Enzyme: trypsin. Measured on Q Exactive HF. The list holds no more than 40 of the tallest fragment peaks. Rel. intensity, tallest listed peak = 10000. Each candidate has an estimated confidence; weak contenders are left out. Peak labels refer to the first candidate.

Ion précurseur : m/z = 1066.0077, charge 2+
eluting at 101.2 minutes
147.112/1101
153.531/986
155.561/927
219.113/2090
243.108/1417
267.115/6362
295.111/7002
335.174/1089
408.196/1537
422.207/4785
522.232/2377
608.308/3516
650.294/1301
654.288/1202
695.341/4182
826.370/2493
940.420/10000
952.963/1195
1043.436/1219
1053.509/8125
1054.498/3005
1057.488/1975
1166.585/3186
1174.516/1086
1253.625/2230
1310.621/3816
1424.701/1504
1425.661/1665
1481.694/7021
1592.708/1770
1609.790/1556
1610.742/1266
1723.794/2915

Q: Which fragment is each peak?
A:
y1	147.112
y3	335.174
y4	422.207
y6	608.308
y7	695.341
y8	826.370
y9	940.420
y10	1053.509
y11	1166.585
y12	1253.625
y13	1310.621
y14	1424.701
y15	1481.694
y16	1609.790
y17	1723.794
b2	295.111
b3	408.196
b4	522.232
b5	650.294
b15	1610.742
b15-H2O	1592.708
a2	267.115
parent-NH3^2	1057.488
NQ internal	243.108

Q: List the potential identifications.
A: YMINQGNGSIINMSSVSGMK
Probability correct: 99%
Other contenders: none

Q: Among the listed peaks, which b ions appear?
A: b2, b3, b4, b5 and b15.

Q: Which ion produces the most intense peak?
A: The peak at m/z 940.420 is assigned to y9, which represents the last 9 residues (NMSSVSGMK), charge 1+.